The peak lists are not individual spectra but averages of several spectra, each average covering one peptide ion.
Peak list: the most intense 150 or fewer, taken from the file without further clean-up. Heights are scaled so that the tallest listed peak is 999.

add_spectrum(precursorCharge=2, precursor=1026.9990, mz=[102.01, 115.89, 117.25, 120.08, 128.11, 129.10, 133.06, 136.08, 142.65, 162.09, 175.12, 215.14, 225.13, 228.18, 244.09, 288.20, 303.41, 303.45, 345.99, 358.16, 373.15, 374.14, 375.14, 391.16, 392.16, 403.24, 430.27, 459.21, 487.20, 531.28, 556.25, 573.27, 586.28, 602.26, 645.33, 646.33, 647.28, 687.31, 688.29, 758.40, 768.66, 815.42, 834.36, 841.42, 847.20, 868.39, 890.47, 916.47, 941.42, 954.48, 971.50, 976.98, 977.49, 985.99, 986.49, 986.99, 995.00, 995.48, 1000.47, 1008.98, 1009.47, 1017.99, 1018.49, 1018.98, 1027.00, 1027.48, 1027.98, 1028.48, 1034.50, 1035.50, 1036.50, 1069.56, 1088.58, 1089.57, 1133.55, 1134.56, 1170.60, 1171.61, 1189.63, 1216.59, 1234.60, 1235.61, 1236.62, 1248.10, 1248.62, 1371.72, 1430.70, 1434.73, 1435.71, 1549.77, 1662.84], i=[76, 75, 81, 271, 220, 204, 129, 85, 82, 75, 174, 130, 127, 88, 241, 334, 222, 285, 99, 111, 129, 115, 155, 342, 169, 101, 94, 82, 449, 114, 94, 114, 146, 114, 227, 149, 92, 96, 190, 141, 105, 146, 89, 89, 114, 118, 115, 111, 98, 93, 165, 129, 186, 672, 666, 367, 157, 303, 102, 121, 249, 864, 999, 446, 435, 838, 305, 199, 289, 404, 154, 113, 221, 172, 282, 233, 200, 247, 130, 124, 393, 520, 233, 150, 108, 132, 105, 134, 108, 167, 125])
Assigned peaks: y1 +R (175.12); y2 +L (288.20); y3 +D (403.24); y4 +Q (531.28); y5 +N (645.33); y6 +L (758.40); y8 +EM(+15.99) (1034.50); y9 +V (1133.55); y10 +T (1234.60); y12 +SL (1434.73); y13 +N(+0.98) (1549.77); y14 +L (1662.84); b2 +QD (244.09); b3 +F (391.16); y9-CH4SO (1069.56); y10-CH4SO (1170.60); y10-H2O (1216.59); y16-NH3++ (954.48); b3-H2O (373.15); b3-NH3 (374.14); b4-NH3 (487.20); b5-NH3 (602.26); b6-H2O (688.29); precursor-CH4SO++ (995.00); precursor-H2O++ (1017.99); precursor++ (1027.00); Imm-F (120.08); b3 isotope (392.16); y5 isotope (646.33); precursor-CH4SO++ isotope (995.48); precursor-H2O++ isotope (1018.49); precursor-H2O++ 2nd isotope (1018.98); precursor++ isotope (1027.48); precursor++ 2nd isotope (1027.98); precursor++ 3rd isotope (1028.48); y9 isotope (1134.56); y10-CH4SO isotope (1171.61); y10 isotope (1235.61); y10 2nd isotope (1236.62)
Putative peptide: QDFLN(+0.98)SLTVEM(+15.99)LNQDLR (prob. 99%)
Modifications: deamidation on N5 and oxidation on M11
Calculated monoisotopic mass: 2051.9834 Da
Explained intensity: 57%
Species: Escherichia coli
Order not shown by the fragments: Q1-D2, S6-L7, E10-M11

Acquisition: organism=Escherichia coli. Fragmentation was done with HCD.